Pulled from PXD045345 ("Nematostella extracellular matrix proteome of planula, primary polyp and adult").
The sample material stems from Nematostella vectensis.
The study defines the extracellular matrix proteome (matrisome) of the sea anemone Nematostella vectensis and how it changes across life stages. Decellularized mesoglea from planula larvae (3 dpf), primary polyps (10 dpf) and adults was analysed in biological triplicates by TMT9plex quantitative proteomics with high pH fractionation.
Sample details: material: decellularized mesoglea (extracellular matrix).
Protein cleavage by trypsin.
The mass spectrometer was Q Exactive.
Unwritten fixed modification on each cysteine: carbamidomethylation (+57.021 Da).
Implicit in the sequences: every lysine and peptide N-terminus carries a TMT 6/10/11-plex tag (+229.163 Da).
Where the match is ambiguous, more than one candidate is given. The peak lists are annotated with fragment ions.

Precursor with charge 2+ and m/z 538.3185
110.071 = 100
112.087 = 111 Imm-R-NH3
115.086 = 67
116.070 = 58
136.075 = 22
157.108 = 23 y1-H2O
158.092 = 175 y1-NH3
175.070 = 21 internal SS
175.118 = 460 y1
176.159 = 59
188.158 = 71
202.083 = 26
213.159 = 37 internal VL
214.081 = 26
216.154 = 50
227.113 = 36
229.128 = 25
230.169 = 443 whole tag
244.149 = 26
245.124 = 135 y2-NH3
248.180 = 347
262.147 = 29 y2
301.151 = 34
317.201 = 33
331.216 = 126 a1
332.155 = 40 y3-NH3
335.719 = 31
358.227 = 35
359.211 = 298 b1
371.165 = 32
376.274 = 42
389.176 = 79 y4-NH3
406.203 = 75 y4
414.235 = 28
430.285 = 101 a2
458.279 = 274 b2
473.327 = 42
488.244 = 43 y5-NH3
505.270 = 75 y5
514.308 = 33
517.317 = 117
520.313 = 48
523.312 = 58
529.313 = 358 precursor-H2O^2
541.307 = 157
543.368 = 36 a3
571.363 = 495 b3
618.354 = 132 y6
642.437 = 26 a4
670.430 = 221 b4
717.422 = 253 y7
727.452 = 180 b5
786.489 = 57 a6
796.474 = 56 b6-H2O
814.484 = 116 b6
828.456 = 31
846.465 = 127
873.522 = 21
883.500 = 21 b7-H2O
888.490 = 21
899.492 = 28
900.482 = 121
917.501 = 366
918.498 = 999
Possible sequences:
1) EVLVGSSR: 0.99
Modifications: only the fixed ones
Calculated monoisotopic mass: 1074.6236 Da
Precursor mass error: -1.1 ppm
Intensity explained: 58%
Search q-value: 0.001
From protein: phosphatidylinositol-3,5-bisphosphate 3-phosphatase (NEMVEDRAFT_v1g235730, A7SNP0)
Neutral mass: 1074.622 Da
Order not fixed by the main ion series: none